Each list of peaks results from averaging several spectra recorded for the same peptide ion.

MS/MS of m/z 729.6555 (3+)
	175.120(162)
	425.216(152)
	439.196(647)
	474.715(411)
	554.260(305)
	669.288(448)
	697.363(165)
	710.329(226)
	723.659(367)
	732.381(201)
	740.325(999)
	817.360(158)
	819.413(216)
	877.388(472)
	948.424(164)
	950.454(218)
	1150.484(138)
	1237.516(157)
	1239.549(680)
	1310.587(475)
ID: YRNQGLSMSSDAHADEYSR
Match confidence: 0.99
Alternative assignments: none close
PTMs: none | Molecular formula: C89H135N29O34S | Share of listed intensity explained: 94% | Backbone bonds with an ion: 11 of 18
Fragment ions:
	175.120(162) = y1
	425.216(152) = y3
	439.196(647) = y7^2+
	474.715(411) = y8^2+
	554.260(305) = y4
	669.288(448) = y5
	697.363(165) = unknown
	710.329(226) = unknown
	723.659(367) = precursor-H2O^3+
	732.381(201) = b6
	740.325(999) = y6
	817.360(158) = b15^2+
	819.413(216) = b7
	877.388(472) = y7
	948.424(164) = y8
	950.454(218) = b8
	1150.484(138) = y10
	1237.516(157) = y11
	1239.549(680) = b11
	1310.587(475) = b12

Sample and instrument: The sample was sourced from Escherichia coli. Fragmented using HCD.